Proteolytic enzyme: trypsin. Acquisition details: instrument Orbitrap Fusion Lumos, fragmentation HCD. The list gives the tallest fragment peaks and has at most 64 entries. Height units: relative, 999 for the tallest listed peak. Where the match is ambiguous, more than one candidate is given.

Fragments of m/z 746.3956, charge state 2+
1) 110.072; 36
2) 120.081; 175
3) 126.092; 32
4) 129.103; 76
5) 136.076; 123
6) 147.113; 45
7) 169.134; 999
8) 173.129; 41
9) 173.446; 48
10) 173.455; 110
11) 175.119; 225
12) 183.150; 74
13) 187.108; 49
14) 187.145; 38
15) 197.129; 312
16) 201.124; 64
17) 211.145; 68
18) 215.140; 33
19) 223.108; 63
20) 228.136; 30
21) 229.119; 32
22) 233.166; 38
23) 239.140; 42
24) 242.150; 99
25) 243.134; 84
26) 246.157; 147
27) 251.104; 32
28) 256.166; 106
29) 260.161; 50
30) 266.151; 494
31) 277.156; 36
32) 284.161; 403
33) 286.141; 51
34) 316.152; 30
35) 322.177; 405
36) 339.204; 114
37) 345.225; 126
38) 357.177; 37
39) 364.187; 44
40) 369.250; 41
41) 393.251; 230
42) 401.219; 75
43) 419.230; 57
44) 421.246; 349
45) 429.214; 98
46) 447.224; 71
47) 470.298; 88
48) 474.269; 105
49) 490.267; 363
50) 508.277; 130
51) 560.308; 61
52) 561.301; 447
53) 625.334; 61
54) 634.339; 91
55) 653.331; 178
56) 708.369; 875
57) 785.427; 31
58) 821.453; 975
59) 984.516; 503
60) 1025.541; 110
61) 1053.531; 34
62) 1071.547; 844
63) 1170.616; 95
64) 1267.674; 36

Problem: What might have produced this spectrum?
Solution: (-17.03)-QLPVSYLFSEVAR
Estimated probability: 0.99

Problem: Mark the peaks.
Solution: 120.08 -> F immonium | 136.08 -> Y immonium | 175.12 -> y1 | 183.15 -> internal-LP-CO | 187.11 -> internal-VS | 197.13 -> a2 | 201.12 -> internal-EV-CO | 211.15 -> internal-LP | 223.11 -> internal-SY-CO | 229.12 -> internal-EV | 246.16 -> y2 | 251.10 -> internal-SY | 266.15 -> internal-PVS-H2O | 277.16 -> internal-YL | 284.16 -> internal-PVS | 316.15 -> internal-SEV | 322.18 -> b3 | 345.23 -> y3 | 364.19 -> internal-SYL | 393.25 -> a4 | 421.25 -> b4 | 447.22 -> internal-PVSY | 474.27 -> y4 | 490.27 -> b5-H2O | 508.28 -> b5 | 560.31 -> internal-PVSYL | 561.30 -> y5 | 625.33 -> y11-H2O²⁺ | 634.34 -> y11²⁺ | 653.33 -> b6-H2O | 708.37 -> y6 | 821.45 -> y7 | 984.52 -> y8 | 1053.53 -> y9-H2O | 1071.55 -> y9 | 1170.62 -> y10 | 1267.67 -> y11

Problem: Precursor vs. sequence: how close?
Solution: Using the theoretical m/z of 746.3957, one obtains an error of -0.2 ppm.

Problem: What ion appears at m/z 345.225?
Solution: For m/z 345.225, the assignment is y3: the last 3 residues (VAR), charge 1+.

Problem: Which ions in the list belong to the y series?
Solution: y1, y2, y3, y4, y5, y6, y7, y8, y9, y10 and y11.

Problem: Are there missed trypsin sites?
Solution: No.